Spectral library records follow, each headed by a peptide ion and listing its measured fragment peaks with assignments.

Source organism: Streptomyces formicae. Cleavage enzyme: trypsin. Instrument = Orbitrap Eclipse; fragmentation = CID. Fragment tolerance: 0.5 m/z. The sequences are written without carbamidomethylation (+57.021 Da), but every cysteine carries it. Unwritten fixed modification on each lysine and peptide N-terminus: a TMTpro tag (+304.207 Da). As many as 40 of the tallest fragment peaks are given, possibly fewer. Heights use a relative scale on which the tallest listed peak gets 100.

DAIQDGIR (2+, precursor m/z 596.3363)
319.66 : 11%,
345.21 : 72% y3,
412.71 : 25%,
413.21 : 10%,
420.27 : 25% b1,
423.29 : 20%,
432.20 : 10%,
460.19 : 9% y4,
472.75 : 16%,
473.23 : 10% b2-H2O,
491.24 : 9% b2,
561.01 : 9%,
561.47 : 20%,
574.78 : 9%,
575.22 : 22%,
576.33 : 9%,
587.35 : 33% prec-H2O²⁺,
587.86 : 12%,
604.44 : 9% b3,
617.44 : 33%,
638.32 : 56%,
639.28 : 32%,
704.43 : 19% a4,
772.46 : 26% y7,
806.91 : 9%,
824.38 : 24%,
825.42 : 20%,
845.43 : 14%,
847.46 : 100% b5,
848.34 : 10% b5+i,
904.47 : 11% b6,
962.49 : 27%,
963.56 : 24%,
1017.53 : 9% b7,
1030.45 : 9%,
1031.47 : 22%,
1034.50 : 21%,
1035.54 : 19%,
1036.54 : 30%,
1037.56 : 12%
Chance of being right: 99%

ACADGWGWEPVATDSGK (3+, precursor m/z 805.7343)
451.33 : 19% y1,
508.34 : 46% y2,
509.34 : 10% y2+i,
530.86 : 22% y8-H2O²⁺,
531.39 : 11%,
539.87 : 50% y8²⁺,
540.37 : 23%,
595.41 : 39% y3,
604.42 : 14% y9²⁺,
604.83 : 22%,
605.28 : 11%,
669.33 : 22% b9²⁺,
669.84 : 14%,
710.41 : 30% y4,
726.42 : 14%,
732.46 : 13%,
745.31 : 10%,
756.97 : 30%,
767.31 : 12% b11²⁺,
770.90 : 100%,
773.88 : 14%,
794.12 : 27% b12-H2O²⁺,
811.44 : 12% y5,
882.52 : 20% y6,
883.48 : 14% y6+i,
954.36 : 13%,
954.87 : 39% b15²⁺,
955.39 : 23%,
965.45 : 51% b6,
966.46 : 24% b6+i,
1022.54 : 28% b7,
1023.52 : 16% b7+i,
1060.59 : 16% y8-H2O,
1078.61 : 47% y8,
1079.54 : 36% y8+i,
1208.55 : 36% b8,
1209.55 : 17% b8+i,
1337.59 : 60% b9,
1338.64 : 81%,
1339.61 : 20%
Chance of being right: 99%

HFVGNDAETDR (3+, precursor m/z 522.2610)
175.09 : 7% y1,
221.63 : 10% b1²⁺,
281.11 : 8%,
295.23 : 89% b2²⁺,
330.71 : 39%,
335.21 : 8%,
344.71 : 55% b3²⁺,
345.21 : 13%,
373.20 : 29% y3-H2O or b4²⁺,
373.74 : 6%,
391.14 : 13% y3,
430.23 : 24% b5²⁺ or y8-H2O²⁺,
430.74 : 8%,
442.29 : 89% b1,
443.20 : 9% b1+i,
487.25 : 11%,
487.78 : 75% b6²⁺,
488.36 : 20%,
488.77 : 9%,
489.29 : 6%,
502.16 : 11% y4-H2O,
504.26 : 12%,
510.62 : 12%,
516.45 : 35% prec-H2O³⁺,
562.23 : 9% y10²⁺,
587.73 : 12% b8²⁺,
588.37 : 6%,
589.29 : 31% b2,
591.27 : 32% y5,
592.35 : 6% y5+i,
688.39 : 9% b3,
695.79 : 12% b10²⁺,
696.16 : 7%,
696.51 : 8%,
706.21 : 25% y6,
820.33 : 17% y7,
860.34 : 14% y8-NH3,
877.43 : 100% y8,
878.42 : 30% y8+i,
976.40 : 14% y9
Chance of being right: 99%

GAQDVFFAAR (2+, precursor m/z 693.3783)
362.22 : 6% b1,
388.20 : 7%,
433.25 : 5% b2,
461.68 : 9%,
464.23 : 5% y4,
535.22 : 7%,
561.39 : 6% b3,
571.27 : 14%,
611.36 : 8% y5,
672.45 : 6%,
675.44 : 7%,
675.96 : 5%,
676.35 : 88% b4,
677.30 : 6% b4+i,
684.36 : 17% prec-H2O²⁺,
684.88 : 6%,
710.39 : 100% y6,
711.40 : 11% y6+i,
775.44 : 21% b5,
825.40 : 6% y7,
922.51 : 23% b6,
953.50 : 10% y8,
1024.54 : 8% y9,
1069.52 : 13% b7,
1081.56 : 9%,
1140.59 : 12% b8,
1156.56 : 15%,
1211.61 : 22% b9,
1212.61 : 4% b9+i,
1224.62 : 24%,
1225.60 : 69%,
1226.62 : 33%,
1227.57 : 33%,
1228.63 : 68%,
1229.63 : 57%,
1230.62 : 88%,
1231.64 : 52%,
1232.48 : 5%,
1254.62 : 5%,
1256.57 : 5%
Chance of being right: 99%

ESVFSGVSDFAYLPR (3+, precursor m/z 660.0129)
272.12 : 45% y2,
273.16 : 7%,
385.25 : 47% y3,
386.25 : 16% y3+i,
447.20 : 16%,
451.30 : 12%,
505.75 : 33% b7²⁺,
506.28 : 25%,
548.30 : 32% y4,
549.31 : 31%,
549.80 : 13%,
586.73 : 9%,
599.79 : 8%,
619.40 : 21% y5,
620.34 : 20%,
621.39 : 13%,
642.27 : 11%,
680.31 : 15% b10²⁺ or y12²⁺,
680.87 : 12%,
715.83 : 47% b11²⁺,
716.43 : 96%,
766.41 : 14% y6,
767.46 : 22% b4,
768.45 : 9% b4+i,
797.33 : 46%,
797.87 : 100% b12²⁺,
798.39 : 22%,
838.39 : 16%,
838.94 : 9%,
853.91 : 43% b13²⁺,
854.42 : 79% b5,
854.97 : 28%,
869.38 : 8%,
881.43 : 14% y7,
882.43 : 12%,
911.44 : 16% b6,
912.50 : 11% b6+i,
968.47 : 21% y8,
969.50 : 21%,
1010.48 : 8% b7
Chance of being right: 99%